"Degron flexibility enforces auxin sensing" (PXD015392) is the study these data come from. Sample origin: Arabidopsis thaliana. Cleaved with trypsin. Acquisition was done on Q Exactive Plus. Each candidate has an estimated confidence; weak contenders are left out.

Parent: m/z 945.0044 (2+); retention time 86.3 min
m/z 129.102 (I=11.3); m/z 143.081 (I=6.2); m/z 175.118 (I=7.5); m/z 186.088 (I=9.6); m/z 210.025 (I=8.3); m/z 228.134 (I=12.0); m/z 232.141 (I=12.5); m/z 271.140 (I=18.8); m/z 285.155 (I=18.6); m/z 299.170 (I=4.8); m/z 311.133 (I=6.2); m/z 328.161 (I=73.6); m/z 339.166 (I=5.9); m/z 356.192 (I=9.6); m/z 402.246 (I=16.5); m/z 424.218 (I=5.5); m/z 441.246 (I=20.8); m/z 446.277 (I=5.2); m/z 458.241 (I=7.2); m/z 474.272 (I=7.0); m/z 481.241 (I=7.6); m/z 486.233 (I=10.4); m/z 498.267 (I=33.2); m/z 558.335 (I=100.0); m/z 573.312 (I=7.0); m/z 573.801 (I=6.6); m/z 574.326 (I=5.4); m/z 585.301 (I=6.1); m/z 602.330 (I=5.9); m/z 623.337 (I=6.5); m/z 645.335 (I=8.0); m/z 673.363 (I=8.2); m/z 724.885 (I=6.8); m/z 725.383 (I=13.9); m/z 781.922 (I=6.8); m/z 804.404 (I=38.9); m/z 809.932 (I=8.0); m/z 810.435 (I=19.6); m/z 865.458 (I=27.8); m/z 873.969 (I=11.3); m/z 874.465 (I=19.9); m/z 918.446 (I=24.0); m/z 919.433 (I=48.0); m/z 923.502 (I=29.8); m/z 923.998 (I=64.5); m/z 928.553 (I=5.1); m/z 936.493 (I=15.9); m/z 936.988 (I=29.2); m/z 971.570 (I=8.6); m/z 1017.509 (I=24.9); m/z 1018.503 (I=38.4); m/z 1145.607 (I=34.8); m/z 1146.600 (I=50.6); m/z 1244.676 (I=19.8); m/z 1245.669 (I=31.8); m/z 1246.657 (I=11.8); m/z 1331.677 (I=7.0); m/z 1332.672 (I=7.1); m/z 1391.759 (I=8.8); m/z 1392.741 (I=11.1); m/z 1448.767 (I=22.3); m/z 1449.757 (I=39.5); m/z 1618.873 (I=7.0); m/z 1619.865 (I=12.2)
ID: [Carbamyl]-VQGLGFVKVNMDGVGIGR (85%)
Mods: carbamylation on the N-terminus
Formula: C82H137N25O24S
Precursor error: -2.5 ppm
Bond coverage: 15 of 17
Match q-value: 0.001
Observed mass: 1887.994 Da
Stretches of unproven order: G13-V14, G15-I16
Annotated peaks:
y(6): 558.335
b(3): 328.161
y(8): 804.404
y(11): 1145.607
b(5): 498.267
p-NH3^2+ 13C: 936.988
y(17)-NH3^2+: 865.458
y(10): 1017.509
y(9): 918.446
y(14): 1448.767
b(4): 441.246
y(17)^2+ 13C: 874.465
y(12): 1244.676
b(2): 271.140
y(4): 402.246
p-NH3^2+: 936.493
y(2): 232.141
y(16) 13C: 1619.865
internal GLG: 228.134
y(17)^2+: 873.969
internal QG: 186.088
internal QGLG: 356.192
b(9): 971.570
y(7): 673.363
b(6): 645.335
y(16)^2+: 809.932
b(5)-NH3: 481.241
y(1): 175.118
b(12) 13C: 1332.672
y(11)^2+: 573.312
y(16): 1618.873
b(12): 1331.677
y(14)^2+: 724.885
b(1): 143.081
b(3)-NH3: 311.133
b(4)-NH3: 424.218
internal QGL: 299.170